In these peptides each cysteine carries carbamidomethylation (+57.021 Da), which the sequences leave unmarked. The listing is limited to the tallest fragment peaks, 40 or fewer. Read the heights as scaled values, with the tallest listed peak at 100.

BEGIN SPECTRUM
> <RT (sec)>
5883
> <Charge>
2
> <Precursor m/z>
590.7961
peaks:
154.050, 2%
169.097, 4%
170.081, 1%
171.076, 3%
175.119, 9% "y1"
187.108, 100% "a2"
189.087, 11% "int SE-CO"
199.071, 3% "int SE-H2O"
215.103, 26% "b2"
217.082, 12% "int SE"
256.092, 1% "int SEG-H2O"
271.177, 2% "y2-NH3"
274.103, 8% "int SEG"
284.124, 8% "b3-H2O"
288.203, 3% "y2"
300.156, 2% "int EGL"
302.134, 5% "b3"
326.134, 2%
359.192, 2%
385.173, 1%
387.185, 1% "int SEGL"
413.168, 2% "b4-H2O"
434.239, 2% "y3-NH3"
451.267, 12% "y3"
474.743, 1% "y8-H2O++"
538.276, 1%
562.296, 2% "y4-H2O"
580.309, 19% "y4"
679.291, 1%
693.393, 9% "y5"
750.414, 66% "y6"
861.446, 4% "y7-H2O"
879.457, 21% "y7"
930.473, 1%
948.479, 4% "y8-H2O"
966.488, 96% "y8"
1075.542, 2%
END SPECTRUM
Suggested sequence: DVSEGLEYIR (very high)
Error: +0.4 ppm | Share of listed intensity explained: 96% | Bonds covered: 8 of 9 | Organism: Aquifex aeolicus | Observed mass: 1179.578 Da | Residues whose order the peaks leave open: D1-V2

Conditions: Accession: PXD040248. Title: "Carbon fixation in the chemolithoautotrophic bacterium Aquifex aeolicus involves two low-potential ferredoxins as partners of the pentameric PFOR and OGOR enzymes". Organism of origin: Aquifex aeolicus. Conditions of this sample: strain: VF5; material: cells; medium: SME mineral medium with H2/CO2 and thiosulfate; time: late exponential phase; extract: soluble fraction. Protease for the digest: trypsin. Instrument: Q Exactive (fragmentation by HCD).